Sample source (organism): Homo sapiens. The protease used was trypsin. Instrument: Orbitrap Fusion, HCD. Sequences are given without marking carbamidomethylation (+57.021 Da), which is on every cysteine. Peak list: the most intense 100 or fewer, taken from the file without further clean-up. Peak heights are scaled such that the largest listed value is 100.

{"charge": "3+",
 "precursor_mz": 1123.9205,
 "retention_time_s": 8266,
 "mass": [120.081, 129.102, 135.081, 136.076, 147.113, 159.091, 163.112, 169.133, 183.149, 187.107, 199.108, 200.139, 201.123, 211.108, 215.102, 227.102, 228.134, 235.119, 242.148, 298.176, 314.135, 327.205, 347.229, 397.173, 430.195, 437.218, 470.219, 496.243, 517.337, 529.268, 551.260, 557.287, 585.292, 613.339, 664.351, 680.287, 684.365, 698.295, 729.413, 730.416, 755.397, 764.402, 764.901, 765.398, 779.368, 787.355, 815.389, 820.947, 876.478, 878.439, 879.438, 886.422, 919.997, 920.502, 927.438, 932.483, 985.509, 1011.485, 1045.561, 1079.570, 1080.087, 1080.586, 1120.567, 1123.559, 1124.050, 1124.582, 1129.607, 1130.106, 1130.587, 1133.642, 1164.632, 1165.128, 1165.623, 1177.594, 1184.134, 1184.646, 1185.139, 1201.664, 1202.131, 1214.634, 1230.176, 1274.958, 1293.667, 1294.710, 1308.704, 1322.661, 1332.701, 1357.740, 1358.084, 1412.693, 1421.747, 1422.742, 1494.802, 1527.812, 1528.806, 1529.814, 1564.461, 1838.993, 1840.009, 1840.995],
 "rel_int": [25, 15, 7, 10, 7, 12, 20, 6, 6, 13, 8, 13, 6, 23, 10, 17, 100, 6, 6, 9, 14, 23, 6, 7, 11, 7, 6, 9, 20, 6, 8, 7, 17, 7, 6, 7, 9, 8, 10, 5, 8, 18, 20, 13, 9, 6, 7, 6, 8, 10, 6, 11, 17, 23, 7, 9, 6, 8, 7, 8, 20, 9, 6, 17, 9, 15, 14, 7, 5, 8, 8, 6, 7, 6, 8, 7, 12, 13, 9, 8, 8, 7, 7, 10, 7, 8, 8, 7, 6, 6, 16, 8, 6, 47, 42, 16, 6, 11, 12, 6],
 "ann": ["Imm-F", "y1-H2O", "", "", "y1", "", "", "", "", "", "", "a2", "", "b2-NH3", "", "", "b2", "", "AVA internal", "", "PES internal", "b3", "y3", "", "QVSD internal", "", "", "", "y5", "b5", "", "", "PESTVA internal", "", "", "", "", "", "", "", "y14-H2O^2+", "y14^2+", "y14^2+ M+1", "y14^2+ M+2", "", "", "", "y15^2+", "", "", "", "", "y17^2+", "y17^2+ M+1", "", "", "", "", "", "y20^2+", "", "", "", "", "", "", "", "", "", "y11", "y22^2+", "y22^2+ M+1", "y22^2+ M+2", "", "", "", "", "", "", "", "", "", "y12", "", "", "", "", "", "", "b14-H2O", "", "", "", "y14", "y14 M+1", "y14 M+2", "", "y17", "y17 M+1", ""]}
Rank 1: VQVSDPESTVAVAFTPTIPHCSMATLIGLSIK
Certainty: 0.90
Other possibilities: nothing close
Modified residues: only the fixed ones
Backbone bonds with an ion: 13 of 31
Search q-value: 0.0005